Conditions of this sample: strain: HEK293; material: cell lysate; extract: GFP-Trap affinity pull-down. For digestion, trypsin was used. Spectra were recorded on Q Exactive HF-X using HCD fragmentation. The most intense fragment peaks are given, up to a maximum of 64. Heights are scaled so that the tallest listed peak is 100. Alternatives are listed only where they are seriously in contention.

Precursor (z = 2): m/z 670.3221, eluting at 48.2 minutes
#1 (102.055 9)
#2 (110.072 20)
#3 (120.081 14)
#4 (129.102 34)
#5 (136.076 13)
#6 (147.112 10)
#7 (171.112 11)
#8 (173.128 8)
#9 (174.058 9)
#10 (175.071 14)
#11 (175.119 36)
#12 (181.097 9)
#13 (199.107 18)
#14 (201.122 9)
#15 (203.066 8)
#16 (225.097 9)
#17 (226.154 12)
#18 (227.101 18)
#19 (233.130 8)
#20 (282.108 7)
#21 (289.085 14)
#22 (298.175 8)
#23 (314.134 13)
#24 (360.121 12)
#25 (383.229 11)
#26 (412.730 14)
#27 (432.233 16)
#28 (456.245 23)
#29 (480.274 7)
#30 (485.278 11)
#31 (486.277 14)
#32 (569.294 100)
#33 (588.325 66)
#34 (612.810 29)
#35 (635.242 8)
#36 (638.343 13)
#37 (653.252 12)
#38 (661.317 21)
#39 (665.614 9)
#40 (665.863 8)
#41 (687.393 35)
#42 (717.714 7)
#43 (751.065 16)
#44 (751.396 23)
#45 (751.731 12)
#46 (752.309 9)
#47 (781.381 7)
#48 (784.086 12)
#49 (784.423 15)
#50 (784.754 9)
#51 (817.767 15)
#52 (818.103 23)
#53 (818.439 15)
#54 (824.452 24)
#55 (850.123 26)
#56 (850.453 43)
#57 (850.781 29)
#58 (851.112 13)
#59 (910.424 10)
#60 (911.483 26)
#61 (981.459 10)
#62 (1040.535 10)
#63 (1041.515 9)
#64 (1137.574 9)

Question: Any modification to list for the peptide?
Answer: None.

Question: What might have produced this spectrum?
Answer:
1. DSPESHVGVAWR [99%]

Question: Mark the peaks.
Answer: {"102.055": "immonium E", "110.072": "immonium H", "171.112": "internal VA", "175.071": "a2", "175.119": "y1", "199.107": "internal PE-CO", "203.066": "b2", "225.097": "internal SH", "227.101": "internal PE", "282.108": "b3-H2O", "314.134": "internal SPE", "412.730": "y7²⁺", "432.233": "y3", "456.245": "y8²⁺", "569.294": "y10²⁺", "588.325": "y5", "612.810": "y11²⁺", "635.242": "b6-H2O", "653.252": "b6", "661.317": "parent-H2O²⁺", "687.393": "y6", "824.452": "y7", "911.483": "y8", "1040.535": "y9", "1137.574": "y10"}

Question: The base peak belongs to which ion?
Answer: You are looking at y10²⁺ at m/z 569.294, which corresponds to the last 10 residues (PESHVGVAWR), charge 2+.